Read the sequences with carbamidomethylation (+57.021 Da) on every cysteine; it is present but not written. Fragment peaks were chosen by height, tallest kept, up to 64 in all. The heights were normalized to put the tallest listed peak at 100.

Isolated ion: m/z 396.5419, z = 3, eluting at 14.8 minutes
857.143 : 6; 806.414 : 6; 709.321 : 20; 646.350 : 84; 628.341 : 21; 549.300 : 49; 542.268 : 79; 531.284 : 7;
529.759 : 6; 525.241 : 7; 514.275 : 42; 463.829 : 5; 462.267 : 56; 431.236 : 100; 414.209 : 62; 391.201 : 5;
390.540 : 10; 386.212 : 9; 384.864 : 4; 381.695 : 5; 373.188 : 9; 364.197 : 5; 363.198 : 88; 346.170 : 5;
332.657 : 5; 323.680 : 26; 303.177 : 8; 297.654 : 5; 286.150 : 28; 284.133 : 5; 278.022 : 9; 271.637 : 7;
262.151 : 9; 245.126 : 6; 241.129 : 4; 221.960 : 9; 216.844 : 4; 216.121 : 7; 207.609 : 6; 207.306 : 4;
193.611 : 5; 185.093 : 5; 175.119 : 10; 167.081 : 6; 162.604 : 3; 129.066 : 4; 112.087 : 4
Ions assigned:
| m/z | ion |
|---|---|
| 175.12 | y1 +R |
| 262.15 | y2 +S |
| 363.20 | y3 +T |
| 462.27 | y4 +V |
| 549.30 | y5 +S |
| 646.35 | y6 +P |
| 323.68 | y6 2+ |
| 286.15 | b2 +RE |
| 414.21 | b3 +Q |
| 207.61 | b3 2+ |
| 542.27 | b4 +Q |
| 271.64 | b4 2+ |
| 245.13 | y2-NH3 |
| 346.17 | y3-NH3 |
| 531.28 | y5-H2O |
| 628.34 | y6-H2O |
| 525.24 | b4-NH3 |
| 709.32 | b6-NH3 |
| 386.21 | a3 |
| 514.28 | a4 |
| 390.54 | precursor-H2O 3+ |
| 167.08 | int. PS-H2O |
| 185.09 | int. PS |
| 112.09 | immonium R-NH3 |
Putative peptide: REQQPSVTSR
Posterior probability: 0.99
Alternative assignments: none
Elemental formula: C47H82N18O18; Monoisotopic mass: 1186.6054 Da; Source protein: DnaJ homolog subfamily B member 2 (DNAJB2, P25686); Protein's organism: Homo sapiens; Precursor neutral mass: 1186.604 Da; Order not fixed by the main ion series: R1-E2

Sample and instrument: In terms of species, the sample is from Homo sapiens. Proteolytic enzyme: trypsin. Tandem mass spectra were obtained by HCD.